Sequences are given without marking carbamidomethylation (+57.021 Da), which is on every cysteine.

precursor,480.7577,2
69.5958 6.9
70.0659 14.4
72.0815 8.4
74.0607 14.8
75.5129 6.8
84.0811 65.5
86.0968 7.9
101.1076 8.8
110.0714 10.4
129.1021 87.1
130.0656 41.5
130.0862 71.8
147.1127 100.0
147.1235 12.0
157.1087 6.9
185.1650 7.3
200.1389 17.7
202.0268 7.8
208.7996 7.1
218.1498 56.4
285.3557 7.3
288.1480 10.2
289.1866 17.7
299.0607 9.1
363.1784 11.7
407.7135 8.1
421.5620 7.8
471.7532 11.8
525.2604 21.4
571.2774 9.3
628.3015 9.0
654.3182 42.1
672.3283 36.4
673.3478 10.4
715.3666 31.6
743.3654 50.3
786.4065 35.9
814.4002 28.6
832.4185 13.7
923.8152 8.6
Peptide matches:
* RMPWTAAK - 99%
Modified residues: none; Formula: C43H69N13O10S; Monoisotopic mass: 959.5011 Da; Precursor mass error: -0.3 ppm; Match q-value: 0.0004; Neutral mass: 959.501 Da; Order taken from the database: R1-M2, P3-W4
Labelled peaks: 70.0659 [imm. P] | 74.0607 [imm. T] | 84.0811 [imm. K-NH3] | 101.1076 [imm. K] | 129.1021 [y1-H2O] | 130.0862 [y1-NH3] | 147.1127 [y1] | 200.1389 [y2-H2O] | 218.1498 [y2] | 288.1480 [b2] | 289.1866 [y3] | 363.1784 [b6-H2O++] | 471.7532 [prec-H2O++] | 571.2774 [b4] | 654.3182 [b5-H2O] | 672.3283 [b5] | 715.3666 [a6] | 743.3654 [b6] | 786.4065 [a7] | 814.4002 [b7]

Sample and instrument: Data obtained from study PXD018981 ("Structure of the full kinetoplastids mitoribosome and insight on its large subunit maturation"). Species in the dataset: Leishmania tarentolae and Trypanosoma cruzi cruzi. Peptides were generated by digestion with trypsin. Note that the instrument was Q Exactive.